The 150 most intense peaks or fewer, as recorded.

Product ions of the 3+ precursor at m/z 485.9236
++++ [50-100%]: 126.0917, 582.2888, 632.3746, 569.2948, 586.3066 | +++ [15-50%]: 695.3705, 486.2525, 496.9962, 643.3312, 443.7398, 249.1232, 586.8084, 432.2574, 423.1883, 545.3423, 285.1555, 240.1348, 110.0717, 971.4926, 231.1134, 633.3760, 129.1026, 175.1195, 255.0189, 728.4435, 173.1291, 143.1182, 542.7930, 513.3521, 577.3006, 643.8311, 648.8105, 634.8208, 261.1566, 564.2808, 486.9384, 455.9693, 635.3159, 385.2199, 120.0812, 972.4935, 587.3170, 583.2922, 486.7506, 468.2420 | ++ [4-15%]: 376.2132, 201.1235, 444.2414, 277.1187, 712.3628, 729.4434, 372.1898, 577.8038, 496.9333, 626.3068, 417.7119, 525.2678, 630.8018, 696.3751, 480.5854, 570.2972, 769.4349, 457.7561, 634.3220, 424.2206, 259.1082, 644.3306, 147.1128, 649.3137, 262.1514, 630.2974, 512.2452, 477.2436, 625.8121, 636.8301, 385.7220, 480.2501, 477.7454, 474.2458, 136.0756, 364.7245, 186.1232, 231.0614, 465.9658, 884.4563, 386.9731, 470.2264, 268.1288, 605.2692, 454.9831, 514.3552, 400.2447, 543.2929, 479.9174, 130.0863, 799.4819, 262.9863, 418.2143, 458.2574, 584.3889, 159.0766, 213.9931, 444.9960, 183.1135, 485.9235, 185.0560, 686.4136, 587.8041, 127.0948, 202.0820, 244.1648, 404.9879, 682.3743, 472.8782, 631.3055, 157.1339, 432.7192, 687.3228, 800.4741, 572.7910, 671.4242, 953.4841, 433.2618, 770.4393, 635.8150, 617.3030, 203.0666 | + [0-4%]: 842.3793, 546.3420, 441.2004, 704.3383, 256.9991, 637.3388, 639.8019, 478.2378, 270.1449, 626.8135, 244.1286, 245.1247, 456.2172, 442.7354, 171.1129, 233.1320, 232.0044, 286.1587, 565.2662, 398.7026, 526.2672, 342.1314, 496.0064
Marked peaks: 175.12 (y1), 262.15 (y2), 432.26 (y4), 545.34 (y5), 632.37 (y6), 769.43 (y7), 385.22 (y7^2), 884.46 (y8), 442.74 (y8^2), 971.49 (y9), 542.79 (y10^2), 586.31 (y11^2), 643.33 (y12^2), 171.11 (b1), 285.16 (b2), 372.19 (b3), 456.22 (b8^2), 245.12 (y2-NH3), 376.21 (y7-H2O^2), 953.48 (y9-H2O), 477.24 (y9-H2O^2), 577.30 (y11-H2O^2), 634.32 (y12-H2O^2), 634.82 (y12-NH3^2), 268.13 (b2-NH3), 468.24 (b4-NH3), 143.12 (a1), 479.92 (prec-H2O^3), 480.25 (prec-NH3^3), 485.92 (prec^3), 110.07 (immonium H), 286.16 (b2 13C), 385.72 (y7^2 13C), 433.26 (y4 13C), 477.75 (y9-H2O^2 13C), 480.59 (prec-NH3^3 13C), 543.29 (y10^2 13C), 546.34 (y5 13C), 577.80 (y11-H2O^2 13C), 586.81 (y11^2 13C), 633.38 (y6 13C), 643.83 (y12^2 13C), 644.33 (y12^2 13C2), 770.44 (y7 13C), 972.49 (y9 13C)
Interpretation: (ac)-KNSLSDHSLGISR (95%)
Elemental formula: C60H102N20O22
Calculated mass: 1454.7478 Da
Mass error: +0.8 ppm
Intensity explained: 35%
Organism: Homo sapiens
Stretches of unproven order: G10-I11

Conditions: Sample from Homo sapiens. Proteins were digested with trypsin. Tandem mass spectra were obtained by HCD.